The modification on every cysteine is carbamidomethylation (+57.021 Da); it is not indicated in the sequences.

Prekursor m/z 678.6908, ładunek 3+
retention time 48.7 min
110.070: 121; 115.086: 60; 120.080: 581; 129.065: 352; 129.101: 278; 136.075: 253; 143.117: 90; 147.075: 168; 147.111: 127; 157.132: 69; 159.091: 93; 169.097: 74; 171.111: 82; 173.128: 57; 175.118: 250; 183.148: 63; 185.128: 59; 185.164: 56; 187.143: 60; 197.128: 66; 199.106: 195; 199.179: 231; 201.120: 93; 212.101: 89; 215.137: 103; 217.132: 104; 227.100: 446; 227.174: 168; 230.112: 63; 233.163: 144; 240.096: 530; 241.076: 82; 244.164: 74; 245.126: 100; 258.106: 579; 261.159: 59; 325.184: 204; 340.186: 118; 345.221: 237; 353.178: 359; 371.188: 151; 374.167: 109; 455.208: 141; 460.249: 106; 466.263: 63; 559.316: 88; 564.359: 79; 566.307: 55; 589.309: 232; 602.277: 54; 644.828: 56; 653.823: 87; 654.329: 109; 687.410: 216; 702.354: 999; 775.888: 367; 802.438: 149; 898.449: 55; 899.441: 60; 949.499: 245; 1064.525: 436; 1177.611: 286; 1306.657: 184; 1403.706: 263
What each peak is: 175.118 = y1 +R | 345.221 = y3 +AV | 460.249 = y4 +D | 559.316 = y5 +V | 687.410 = y6 +K | 802.438 = y7 +D | 949.499 = y8 +F | 1064.525 = y9 +D | 1177.611 = y10 +I | 589.309 = y10++ | 1306.657 = y11 +E | 653.823 = y11++ | 1403.706 = y12 +P | 702.354 = y12++ | 775.888 = y13++ +F | 258.106 = b2 +EQ | 371.188 = b3 +I | 644.828 = y11-H2O++ | 240.096 = b2-H2O | 241.076 = b2-NH3 | 353.178 = b3-H2O | 466.263 = b4-H2O | 230.112 = a2 | 143.117 = internal-AV-CO | 171.111 = internal-AV | 199.106 = internal-PE-CO | 199.179 = internal-II-CO | 217.132 = internal-FP-CO | 227.100 = internal-PE | 227.174 = internal-II | 233.163 = internal-IF-CO | 245.126 = internal-FP | 261.159 = internal-IF | 340.186 = internal-PEI | 374.167 = internal-FPE | 455.208 = internal-PEID | 602.277 = internal-PEIDF | 120.080 = immonium F | 654.329 = y11++ M+1
First choice: EQIIFPEIDFDKVDAVR, probability 0.99
Mods: none; Molecular formula: C93H144N22O29; Monoisotopic mass: 2033.0470 Da; Backbone bonds with an ion: 14 of 16; Observed mass: 2033.051 Da; Stretches of unproven order: E1-Q2, A15-V16

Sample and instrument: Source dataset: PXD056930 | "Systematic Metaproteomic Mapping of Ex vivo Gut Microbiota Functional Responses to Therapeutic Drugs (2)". Recorded for this sample: organism: human gut metagenome; material: feces (ex vivo cultured gut microbiota). Digestion of the proteins employed trypsin. Setup: Orbitrap Exploris 480, HCD.